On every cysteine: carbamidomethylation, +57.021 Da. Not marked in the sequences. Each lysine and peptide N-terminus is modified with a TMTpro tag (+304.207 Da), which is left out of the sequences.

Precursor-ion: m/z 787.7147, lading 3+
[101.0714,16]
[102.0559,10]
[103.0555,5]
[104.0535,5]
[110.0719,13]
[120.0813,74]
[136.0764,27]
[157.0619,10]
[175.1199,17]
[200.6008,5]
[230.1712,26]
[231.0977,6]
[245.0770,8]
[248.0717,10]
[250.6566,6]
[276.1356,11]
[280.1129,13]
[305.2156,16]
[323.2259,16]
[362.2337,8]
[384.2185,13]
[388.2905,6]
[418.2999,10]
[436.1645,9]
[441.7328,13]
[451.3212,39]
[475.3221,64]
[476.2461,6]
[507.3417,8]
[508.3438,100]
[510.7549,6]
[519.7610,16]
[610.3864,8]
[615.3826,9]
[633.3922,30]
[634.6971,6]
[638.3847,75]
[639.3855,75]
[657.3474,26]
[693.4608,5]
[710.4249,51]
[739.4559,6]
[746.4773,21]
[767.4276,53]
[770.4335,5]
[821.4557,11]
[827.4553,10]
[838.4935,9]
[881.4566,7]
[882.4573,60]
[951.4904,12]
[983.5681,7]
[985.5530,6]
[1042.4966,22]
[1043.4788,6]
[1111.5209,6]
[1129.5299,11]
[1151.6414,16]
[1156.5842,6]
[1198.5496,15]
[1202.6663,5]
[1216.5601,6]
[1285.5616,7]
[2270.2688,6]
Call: GLYEDCSSCFQAMGK
Assignment confidence: 0.99
Modifications: only the fixed ones | Theoretical neutral mass: 2360.1096 Da | Precursor error: +5.4 ppm | Share of listed intensity explained: 68% | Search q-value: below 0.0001 | Protein's organism: Mus musculus | Observed mass: 2360.122 Da | Residues the ladder does not order: none
Interpreted peaks: y2 at 508.3438, y3 at 639.3855, b3 at 638.3847, Imm-F at 120.0813, b2 at 475.3221, b5 at 882.4573, b4 at 767.4276, y4 at 710.4249, y1 at 451.3212, Imm-Y at 136.0764, b6 at 1042.4966, tag ion at 305.2156, Imm-Q at 101.0714, b8-H2O at 1198.5496, b7 at 1129.5299, internal FQ at 276.1356, y5-NH3 at 821.4557, Imm-E at 102.0559, internal CS at 248.0717, y5 at 838.4935, internal CFQ at 436.1645, b1 at 362.2337, a3 at 610.3864, internal ED at 245.0770, y6 at 985.5530, b7-H2O at 1111.5209, b8 at 1216.5601, Imm-M at 104.0535

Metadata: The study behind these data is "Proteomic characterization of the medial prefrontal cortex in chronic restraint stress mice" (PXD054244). This one is from Mus musculus. Recorded for this sample: material: medial prefrontal cortex. Proteins were digested with trypsin. Which instrument? Orbitrap Fusion Lumos.